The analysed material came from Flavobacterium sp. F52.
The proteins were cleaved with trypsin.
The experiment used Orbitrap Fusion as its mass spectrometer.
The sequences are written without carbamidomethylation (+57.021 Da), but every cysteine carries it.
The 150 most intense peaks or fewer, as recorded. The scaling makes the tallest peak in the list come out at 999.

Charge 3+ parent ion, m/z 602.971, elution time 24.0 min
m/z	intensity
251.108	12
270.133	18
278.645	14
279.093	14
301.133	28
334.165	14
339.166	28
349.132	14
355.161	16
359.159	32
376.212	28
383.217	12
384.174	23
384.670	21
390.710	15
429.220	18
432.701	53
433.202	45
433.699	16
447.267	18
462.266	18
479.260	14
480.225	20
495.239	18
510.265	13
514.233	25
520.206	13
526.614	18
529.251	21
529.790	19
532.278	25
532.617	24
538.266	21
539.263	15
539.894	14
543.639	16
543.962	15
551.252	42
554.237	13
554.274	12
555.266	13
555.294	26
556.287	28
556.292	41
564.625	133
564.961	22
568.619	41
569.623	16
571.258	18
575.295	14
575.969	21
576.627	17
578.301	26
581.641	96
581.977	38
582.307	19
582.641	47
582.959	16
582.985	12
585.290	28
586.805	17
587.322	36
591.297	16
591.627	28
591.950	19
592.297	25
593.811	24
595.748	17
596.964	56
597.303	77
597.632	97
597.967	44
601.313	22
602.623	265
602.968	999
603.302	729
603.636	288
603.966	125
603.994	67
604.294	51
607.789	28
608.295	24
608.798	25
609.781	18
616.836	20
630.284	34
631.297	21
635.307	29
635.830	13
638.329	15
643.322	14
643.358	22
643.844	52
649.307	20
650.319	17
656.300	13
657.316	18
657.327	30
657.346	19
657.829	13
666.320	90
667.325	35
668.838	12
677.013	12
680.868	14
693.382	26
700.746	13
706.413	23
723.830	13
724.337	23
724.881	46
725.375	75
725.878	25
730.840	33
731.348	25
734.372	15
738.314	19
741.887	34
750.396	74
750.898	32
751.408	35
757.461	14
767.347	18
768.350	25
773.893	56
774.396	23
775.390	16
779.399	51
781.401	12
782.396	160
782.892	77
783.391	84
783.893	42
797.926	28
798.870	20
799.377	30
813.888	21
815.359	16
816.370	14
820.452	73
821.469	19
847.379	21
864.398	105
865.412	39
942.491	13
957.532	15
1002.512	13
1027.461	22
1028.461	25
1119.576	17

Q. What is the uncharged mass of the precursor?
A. Mass (neutral) 1805.891 Da, computed as (m/z − 1.00728) × 3.

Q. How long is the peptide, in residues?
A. The peptide is 15 residues long.

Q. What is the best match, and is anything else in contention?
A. DKDYINTHNLVM(+15.99)VTK - confident, 99%

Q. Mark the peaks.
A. 359.159 b3, 447.267 y8-CH4SO^2+, 479.260 y8^2+, 529.790 y9^2+, 551.252 b9^2+, 578.301 y10-NH3^2+, 581.641 precursor-CH4SO^3+, 581.977 precursor-CH4SO^3+ isotope, 582.307 precursor-CH4SO^3+ 2nd isotope, 586.805 y10^2+, 596.964 precursor-H2O^3+, 597.303 precursor-NH3^3+, 597.632 precursor-NH3^3+ isotope, 597.967 precursor-NH3^3+ 2nd isotope, 607.789 b10^2+, 608.295 b10^2+ isotope, 608.798 b10^2+ 2nd isotope, 635.307 b5, 643.358 y11^2+, 657.327 b11^2+, 657.829 b11^2+ isotope, 706.413 y6, 724.881 y12^2+, 730.840 b12^2+, 731.348 b12^2+ isotope, 750.396 y13-CH4SO^2+, 750.898 y13-CH4SO^2+ isotope, 773.893 y13-NH3^2+, 774.396 y13-NH3^2+ isotope, 782.396 y13^2+, 782.892 y13^2+ isotope, 783.391 y13^2+ 2nd isotope, 783.893 y13^2+ 3rd isotope, 820.452 y7, 957.532 y8

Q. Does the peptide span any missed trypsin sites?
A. 1; cleavage was missed after K2.